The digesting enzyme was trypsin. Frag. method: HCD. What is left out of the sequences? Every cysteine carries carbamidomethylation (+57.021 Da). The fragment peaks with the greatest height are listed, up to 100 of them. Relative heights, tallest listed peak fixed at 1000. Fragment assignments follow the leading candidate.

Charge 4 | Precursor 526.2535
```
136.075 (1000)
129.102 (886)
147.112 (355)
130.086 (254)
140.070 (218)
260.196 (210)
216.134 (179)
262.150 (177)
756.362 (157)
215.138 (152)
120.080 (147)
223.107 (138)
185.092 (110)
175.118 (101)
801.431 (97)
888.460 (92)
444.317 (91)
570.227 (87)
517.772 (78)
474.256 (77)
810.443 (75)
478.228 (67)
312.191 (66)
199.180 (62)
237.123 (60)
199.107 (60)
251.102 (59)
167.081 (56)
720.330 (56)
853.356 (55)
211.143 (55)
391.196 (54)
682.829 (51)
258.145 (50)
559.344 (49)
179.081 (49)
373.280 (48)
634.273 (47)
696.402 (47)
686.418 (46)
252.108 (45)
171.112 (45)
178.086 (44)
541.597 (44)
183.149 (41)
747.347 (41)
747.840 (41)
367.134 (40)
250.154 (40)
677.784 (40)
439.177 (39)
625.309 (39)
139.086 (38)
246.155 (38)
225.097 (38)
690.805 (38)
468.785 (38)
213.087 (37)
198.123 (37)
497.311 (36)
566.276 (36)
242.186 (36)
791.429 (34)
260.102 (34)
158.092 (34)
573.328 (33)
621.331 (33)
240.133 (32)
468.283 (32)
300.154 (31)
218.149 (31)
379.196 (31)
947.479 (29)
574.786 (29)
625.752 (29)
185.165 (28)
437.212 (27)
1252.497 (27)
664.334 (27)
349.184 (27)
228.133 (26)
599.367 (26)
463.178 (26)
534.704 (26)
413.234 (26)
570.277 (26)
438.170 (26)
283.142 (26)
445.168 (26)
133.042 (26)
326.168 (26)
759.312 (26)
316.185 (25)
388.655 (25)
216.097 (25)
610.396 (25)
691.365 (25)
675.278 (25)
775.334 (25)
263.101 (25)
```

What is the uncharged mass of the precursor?
The expression (m/z − 1.00728) × 4 evaluates to 2100.985 Da.

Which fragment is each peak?
mz,ion
120.08,imm. F
129.10,y1-H2O+
130.09,y1-NH3+
136.08,imm. Y
147.11,y1+
185.09,a2+
198.12,int(SK-H2O)
213.09,b2+
216.10,int(TN)
216.13,int(SK)
223.11,int(YS-CO)
225.10,int(SH)
242.19,y2-H2O+
251.10,int(YS)
252.11,int(HN)
260.20,y2+
263.10,int(FD)
300.15,int(DAL)
367.13,int(NHD)
373.28,y3+
379.20,int(YSK)
391.20,int(KFD)
437.21,int(HDAL)
438.17,int(NHDA)
444.32,y4+
445.17,b4-H2O+
463.18,b4+
474.26,y8++
478.23,int(SKFD)
517.77,y9++
559.34,y5+
566.28,y10-NH3++
574.79,y10++
682.83,y12++
696.40,y6+
720.33,b6-H2O+
756.36,y13++
810.44,y7+

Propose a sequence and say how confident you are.
[Gln->pyro-Glu]-QTYSKFDTNSHNHDALLK (0.99)

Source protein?
Chorionic somatomammotropin hormone-like 1 (CSHL1, Q14406), residues 172 to 189 (shared; other genes: 2).

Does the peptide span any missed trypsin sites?
The chain stayed uncut after K5, which makes 1.

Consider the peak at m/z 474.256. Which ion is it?
mz=474.256; ion=y8++; description=the last 8 residues (HNHDALLK), charge 2+

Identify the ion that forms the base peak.
m/z 136.075 corresponds to imm. Y, i.e. the immonium ion of tyrosine.